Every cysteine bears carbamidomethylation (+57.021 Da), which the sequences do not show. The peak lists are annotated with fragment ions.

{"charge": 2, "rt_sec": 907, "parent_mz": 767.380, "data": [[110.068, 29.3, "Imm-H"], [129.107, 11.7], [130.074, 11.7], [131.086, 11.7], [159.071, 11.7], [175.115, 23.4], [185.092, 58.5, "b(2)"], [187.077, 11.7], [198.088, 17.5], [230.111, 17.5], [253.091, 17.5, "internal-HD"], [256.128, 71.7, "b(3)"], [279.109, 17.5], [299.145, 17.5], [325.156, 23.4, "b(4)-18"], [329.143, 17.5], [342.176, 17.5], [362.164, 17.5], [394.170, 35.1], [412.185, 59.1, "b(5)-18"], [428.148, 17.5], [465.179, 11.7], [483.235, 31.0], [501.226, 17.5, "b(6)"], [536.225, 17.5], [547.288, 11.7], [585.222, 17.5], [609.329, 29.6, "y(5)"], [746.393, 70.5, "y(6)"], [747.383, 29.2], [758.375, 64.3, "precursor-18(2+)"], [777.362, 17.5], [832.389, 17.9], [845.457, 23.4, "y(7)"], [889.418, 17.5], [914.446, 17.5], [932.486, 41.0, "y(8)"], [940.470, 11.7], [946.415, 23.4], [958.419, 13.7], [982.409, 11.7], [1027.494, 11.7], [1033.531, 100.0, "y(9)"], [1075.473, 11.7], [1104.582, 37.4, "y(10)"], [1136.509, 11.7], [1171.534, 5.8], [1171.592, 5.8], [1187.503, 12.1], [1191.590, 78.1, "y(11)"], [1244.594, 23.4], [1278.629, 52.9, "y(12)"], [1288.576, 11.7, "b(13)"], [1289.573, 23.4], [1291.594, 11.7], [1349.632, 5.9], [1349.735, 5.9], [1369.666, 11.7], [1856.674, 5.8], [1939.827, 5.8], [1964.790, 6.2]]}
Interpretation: [Acetyl]-AAASSATSVHDFTVK, 99%
PTMs: acetylation on the N-terminus
Calculated monoisotopic mass: 1532.7471 Da
Matched intensity: 54%
Backbone bonds with an ion: 10 of 14
Measured neutral mass: 1532.745 Da

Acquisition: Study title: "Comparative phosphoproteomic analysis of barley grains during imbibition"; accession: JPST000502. Recorded for this sample: organism: Hordeum vulgare; strain: Golden Promise; material: embryo; extract: phosphopeptide enrichment (HAMMOC, titania). The proteins underwent trypsin digestion. The measurements were made on TripleTOF 5600.